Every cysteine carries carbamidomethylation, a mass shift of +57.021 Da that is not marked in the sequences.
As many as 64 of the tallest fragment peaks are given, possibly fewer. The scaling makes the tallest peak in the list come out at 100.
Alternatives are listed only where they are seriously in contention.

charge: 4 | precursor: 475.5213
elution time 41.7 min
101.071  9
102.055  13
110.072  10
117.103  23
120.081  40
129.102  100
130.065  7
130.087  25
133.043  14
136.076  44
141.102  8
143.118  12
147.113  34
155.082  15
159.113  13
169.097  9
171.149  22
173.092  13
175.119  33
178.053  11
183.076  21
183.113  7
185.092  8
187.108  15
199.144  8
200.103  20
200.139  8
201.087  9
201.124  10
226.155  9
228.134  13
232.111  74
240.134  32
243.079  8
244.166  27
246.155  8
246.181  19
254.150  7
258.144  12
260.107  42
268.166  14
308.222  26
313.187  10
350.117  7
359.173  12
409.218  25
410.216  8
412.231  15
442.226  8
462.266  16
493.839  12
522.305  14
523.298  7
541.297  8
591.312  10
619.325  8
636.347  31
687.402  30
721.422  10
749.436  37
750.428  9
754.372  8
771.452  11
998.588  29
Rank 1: VCVVSVEKPTLPSKEVK [fairly high, 90%]
Elemental formula: C84H147N21O26S; Theoretical neutral mass: 1898.0547 Da; Precursor error: +0.7 ppm; Explained intensity: 36%; Backbone bonds with an ion: 7 of 16; Protein: DNA-directed RNA polymerase, mitochondrial (POLRMT, O00411); Location: 412-428; Taxon: Homo sapiens; Measured neutral mass: 1898.056 Da
Marked peaks:
Imm-E 102.055
y1-H2O 129.102
y1-NH3 130.087
Imm-C(cam) 133.043
y1 147.113
a2 232.111
y2 246.181
b2 260.107
internal-PSK 313.187
b3 359.173
internal-PSKE 442.226
internal-PSKEV 541.297
y6 687.402
y13(2+) 721.422
y9 998.588

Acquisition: The sample was prepared from Homo sapiens. Sample conditions: material: colon tissue; method: LC-MS/MS, Q Exactive HF. Protease for the digest: trypsin. The data were collected using HCD fragmentation.